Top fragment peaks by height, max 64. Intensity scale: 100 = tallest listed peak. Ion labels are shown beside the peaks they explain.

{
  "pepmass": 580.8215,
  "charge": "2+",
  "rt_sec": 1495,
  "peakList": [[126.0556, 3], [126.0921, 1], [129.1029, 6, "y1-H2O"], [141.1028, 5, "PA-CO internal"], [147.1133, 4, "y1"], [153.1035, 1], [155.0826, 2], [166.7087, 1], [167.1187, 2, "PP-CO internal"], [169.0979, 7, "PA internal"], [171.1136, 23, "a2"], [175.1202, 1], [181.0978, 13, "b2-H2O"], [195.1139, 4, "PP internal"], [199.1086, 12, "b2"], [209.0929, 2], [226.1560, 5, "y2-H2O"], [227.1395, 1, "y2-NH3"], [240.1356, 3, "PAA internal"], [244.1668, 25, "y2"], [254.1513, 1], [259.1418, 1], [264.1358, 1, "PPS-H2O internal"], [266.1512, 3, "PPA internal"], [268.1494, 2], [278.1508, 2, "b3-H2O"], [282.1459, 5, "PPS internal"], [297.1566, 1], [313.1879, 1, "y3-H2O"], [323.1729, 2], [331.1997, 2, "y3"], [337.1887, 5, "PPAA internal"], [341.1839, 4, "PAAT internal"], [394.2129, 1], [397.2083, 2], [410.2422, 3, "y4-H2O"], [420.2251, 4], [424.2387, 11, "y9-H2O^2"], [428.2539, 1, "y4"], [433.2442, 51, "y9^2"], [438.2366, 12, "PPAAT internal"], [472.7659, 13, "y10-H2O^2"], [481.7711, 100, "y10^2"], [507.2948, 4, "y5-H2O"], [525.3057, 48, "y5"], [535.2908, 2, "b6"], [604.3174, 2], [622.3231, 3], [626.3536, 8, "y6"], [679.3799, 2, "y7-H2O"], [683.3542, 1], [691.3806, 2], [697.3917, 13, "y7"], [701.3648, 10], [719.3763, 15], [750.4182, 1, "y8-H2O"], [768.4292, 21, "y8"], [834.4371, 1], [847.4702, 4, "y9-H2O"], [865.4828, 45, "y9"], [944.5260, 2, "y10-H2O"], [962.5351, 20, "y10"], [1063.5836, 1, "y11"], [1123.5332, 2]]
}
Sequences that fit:
* PTPPAATPPSPK (very high, 99%)
Modifications: none; Monoisotopic mass: 1159.6237 Da; Explained intensity: 89%; Source protein: Nascent polypeptide-associated complex subunit alpha, muscle-specific form (NACA, E9PAV3); Species: Homo sapiens

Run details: The origin of the sample is Homo sapiens. Sample details: clinical group: histologically normal; time: adult; material: heart; extract: basic reversed-phase peptide fractionation; method: basic reversed-phase fractionation, LTQ Orbitrap Velos; fraction: 22. Ions fragmented via HCD.